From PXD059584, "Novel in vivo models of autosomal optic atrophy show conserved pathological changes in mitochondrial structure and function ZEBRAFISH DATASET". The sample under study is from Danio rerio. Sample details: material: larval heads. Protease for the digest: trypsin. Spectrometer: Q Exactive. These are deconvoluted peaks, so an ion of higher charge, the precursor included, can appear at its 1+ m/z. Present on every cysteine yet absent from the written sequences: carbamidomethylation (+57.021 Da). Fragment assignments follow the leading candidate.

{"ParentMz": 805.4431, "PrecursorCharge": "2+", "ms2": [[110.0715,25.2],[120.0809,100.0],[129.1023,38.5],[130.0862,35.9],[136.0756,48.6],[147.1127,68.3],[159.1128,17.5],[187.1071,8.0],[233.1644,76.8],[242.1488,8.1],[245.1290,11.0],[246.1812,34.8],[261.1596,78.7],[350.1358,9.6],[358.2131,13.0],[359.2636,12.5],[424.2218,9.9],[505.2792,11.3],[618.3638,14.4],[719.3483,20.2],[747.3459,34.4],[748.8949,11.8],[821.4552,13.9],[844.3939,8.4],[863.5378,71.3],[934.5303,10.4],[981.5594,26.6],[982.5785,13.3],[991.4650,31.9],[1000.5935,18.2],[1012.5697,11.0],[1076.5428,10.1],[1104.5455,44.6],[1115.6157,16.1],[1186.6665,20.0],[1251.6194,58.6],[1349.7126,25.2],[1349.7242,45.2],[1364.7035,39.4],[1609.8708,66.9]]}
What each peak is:
110.0715 imm H
120.0809 imm F
129.1023 y1-H2O
130.0862 y1-NH3
136.0756 imm Y
147.1127 y1
233.1644 a2
245.1290 internal PF
246.1812 y2
261.1596 b2
350.1358 internal YAD
358.2131 internal PFI
359.2636 y3
424.2218 b3
505.2792 internal PFIF
618.3638 internal PFIFL
719.3483 a6
747.3459 b6
748.8949 y12^2+
844.3939 b7
863.5378 y7
991.4650 b8
1000.5935 y8
1104.5455 b9
1115.6157 y9
1186.6665 y10
1251.6194 b10
1349.7242 y11
1364.7035 b11
1609.8708 prec
Rank 1: LFYADHPFIFLVK - 99%
Formula: C83H116N16O17
Mass error: +0.8 ppm
Explained intensity: 88%
Backbone bonds with an ion: 12 of 12
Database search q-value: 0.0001